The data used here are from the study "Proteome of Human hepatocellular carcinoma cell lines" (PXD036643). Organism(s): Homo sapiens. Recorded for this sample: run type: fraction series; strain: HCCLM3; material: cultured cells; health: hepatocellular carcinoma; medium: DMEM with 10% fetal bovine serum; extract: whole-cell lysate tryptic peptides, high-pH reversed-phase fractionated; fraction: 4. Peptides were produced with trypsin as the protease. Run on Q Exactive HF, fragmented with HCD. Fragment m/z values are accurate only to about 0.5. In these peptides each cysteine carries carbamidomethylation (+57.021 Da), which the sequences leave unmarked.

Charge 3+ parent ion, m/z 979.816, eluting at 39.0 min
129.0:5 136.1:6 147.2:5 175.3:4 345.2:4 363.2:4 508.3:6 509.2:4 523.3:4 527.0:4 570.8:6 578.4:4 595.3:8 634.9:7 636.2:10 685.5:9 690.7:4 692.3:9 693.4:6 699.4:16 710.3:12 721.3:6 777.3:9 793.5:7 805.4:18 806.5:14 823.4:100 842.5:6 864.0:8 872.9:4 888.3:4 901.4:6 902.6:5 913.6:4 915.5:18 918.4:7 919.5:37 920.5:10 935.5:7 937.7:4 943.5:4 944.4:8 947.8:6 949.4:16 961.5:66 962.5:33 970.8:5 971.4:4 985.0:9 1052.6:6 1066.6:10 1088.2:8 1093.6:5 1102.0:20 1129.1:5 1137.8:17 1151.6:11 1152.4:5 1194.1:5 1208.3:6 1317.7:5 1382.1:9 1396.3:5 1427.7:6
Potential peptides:
- RRPVSVSPSSSQEISENQYAVICSEK | confident
Chemical formula: C122H201N37O45S
Calculated monoisotopic mass: 2936.4298 Da
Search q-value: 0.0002
Observed mass: 2936.426 Da
What each peak is:
ion	m/z
imm(Y)	136.1
y(1)	147.2
y(3)-H2O	345.2
y(3)	363.2
y(4)	523.3
b(5)-H2O	578.4
b(12)²⁺	634.9
y(5)	636.2
b(13)²⁺	699.4
b(16)²⁺	864.0
b(9)-NH3	949.4
b(18)²⁺	985.0
b(19)²⁺	1066.6
b(20)²⁺	1102.0
b(21)²⁺	1151.6
b(22)²⁺	1208.3
y(25)-H2O²⁺	1382.1
b(25)²⁺	1396.3
y(12)	1427.7